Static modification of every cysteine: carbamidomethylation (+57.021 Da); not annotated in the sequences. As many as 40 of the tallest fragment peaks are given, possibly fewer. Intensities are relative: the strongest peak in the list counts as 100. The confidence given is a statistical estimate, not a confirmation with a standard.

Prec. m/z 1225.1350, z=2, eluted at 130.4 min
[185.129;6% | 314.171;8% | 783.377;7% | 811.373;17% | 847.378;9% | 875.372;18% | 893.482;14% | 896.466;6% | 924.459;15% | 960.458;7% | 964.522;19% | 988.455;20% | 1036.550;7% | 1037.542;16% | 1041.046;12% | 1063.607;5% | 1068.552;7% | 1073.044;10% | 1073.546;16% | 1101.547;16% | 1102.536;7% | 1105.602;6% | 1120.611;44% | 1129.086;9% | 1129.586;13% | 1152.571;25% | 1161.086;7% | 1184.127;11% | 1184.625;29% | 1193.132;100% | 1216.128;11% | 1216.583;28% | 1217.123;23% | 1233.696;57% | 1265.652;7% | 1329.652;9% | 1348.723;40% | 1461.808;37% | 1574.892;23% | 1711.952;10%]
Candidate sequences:
- IAEYM[Oxidation]NHLIDIGVAGFRIDASK	50%
- IAEYM[Oxidation]NHLIDIGVAGFRLDASK	50%
The sequence fits with Ile and with Leu.
Neutral mass: 2448.255 Da
Ion assignments, taking the likeliest candidate:
b2 185.129
b3 314.171
b7-CH4SO 811.373
a7 847.378
b7 875.372
y8 893.482
b8-CH4SO 924.459
a8 960.458
y9 964.522
b8 988.455
y19-CH4SO^2 1036.550
b9-CH4SO 1037.542
y19^2 1068.552
b19^2 1073.044
a9 1073.546
b9 1101.547
y11 1120.611
b10-CH4SO 1152.571
p-CH4SO^2 1193.132
p-H2O^2 1216.128
y12 1233.696
b11-CH4SO 1265.652
b11 1329.652
y13 1348.723
y14 1461.808
y15 1574.892
y16 1711.952

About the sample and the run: Taxon: Homo sapiens. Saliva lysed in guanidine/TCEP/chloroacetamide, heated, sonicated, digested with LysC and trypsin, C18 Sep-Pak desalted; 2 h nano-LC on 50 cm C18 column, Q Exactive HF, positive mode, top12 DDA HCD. Protein digestion was performed with trypsin. Fragmentation used: HCD.